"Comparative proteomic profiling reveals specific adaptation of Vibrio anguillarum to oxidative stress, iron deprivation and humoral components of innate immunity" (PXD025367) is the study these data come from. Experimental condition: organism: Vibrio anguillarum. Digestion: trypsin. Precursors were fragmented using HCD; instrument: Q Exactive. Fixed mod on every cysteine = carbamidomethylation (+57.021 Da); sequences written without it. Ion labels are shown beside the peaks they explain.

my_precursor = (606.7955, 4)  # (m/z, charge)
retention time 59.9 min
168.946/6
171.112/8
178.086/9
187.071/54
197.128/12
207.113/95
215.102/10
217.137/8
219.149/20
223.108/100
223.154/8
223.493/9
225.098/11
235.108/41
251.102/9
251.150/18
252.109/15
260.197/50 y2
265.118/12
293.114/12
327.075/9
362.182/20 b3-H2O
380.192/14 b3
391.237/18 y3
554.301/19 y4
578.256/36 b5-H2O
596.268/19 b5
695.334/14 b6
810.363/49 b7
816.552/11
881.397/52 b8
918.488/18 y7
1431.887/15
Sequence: ELHSEVDAVFSYENHLYMIK
Assignment confidence: highly likely
Elemental formula: C110H162N26O34S
Calculated mass: 2423.1467 Da
Error: +2.5 ppm